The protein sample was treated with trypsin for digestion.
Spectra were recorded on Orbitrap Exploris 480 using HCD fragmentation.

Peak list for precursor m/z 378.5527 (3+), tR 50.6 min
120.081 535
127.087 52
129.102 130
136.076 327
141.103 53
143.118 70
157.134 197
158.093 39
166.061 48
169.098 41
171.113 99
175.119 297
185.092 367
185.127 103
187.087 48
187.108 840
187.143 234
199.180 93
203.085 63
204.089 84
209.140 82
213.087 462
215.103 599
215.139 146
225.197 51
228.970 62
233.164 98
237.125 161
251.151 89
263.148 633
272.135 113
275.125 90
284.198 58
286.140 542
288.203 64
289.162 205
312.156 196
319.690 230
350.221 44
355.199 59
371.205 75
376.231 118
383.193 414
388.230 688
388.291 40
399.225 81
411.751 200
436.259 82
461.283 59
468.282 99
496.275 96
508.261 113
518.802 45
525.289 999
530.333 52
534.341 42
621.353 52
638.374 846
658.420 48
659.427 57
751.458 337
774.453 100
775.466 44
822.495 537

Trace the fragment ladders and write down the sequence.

With m/z 378.5527 and charge 3+, the precursor has a neutral mass of 1132.636 Da.

y ions in order from the C-terminus, measured from water plus a proton (19.018):
y1 175.119: +156.101 = R
y2 289.162: +114.043 = N
y3 388.230: +99.068 = V
y4 525.289: +137.059 = H
y5 638.374: +113.085 = L/I
y6 751.458: +113.084 = L/I
y7 822.495: +71.037 = A
Intact peptide (MH+) less the final y ion: 311.15 = a gap (residues unknown)

b series, read from the N-terminus, beginning at a proton (1.007):
b2 213.087: +212.080 = a gap (could be D + P, in either order)
b3 312.156: +99.069 = V
b4 383.193: +71.037 = A
b5 496.275: +113.082 = L/I

What the steps support is <gap 212.080>VALLHVNR; they leave the rest open. L = Leu or Ile.

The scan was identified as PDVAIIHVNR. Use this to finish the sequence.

The gap of 212.080 is PD, calculated 212.080.
Total: 1132.635 Da calculated, 1132.636 Da from the precursor.

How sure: near certain
Assignments:
internal VA-CO: 143.118
internal AI-CO: 157.134
y(1)-NH3: 158.093
internal VA: 171.113
y(1): 175.119
a(2): 185.092
internal AI: 185.127
internal DV-CO: 187.108
b(2): 213.087
internal DV: 215.103
internal IH: 251.151
y(4)^2: 263.148
y(2)-NH3: 272.135
internal VAI: 284.198
internal DVA: 286.140
y(2): 289.162
b(3): 312.156
y(5)^2: 319.690
internal IHV: 350.221
a(4): 355.199
y(3)-NH3: 371.205
y(6)^2: 376.231
b(4): 383.193
y(3): 388.230
internal DVAI: 399.225
y(7)^2: 411.751
y(8)^2: 461.283
a(5): 468.282
b(5): 496.275
y(4)-NH3: 508.261
y(9)^2: 518.802
y(4): 525.289
y(5)-NH3: 621.353
y(5): 638.374
y(6): 751.458
y(7): 822.495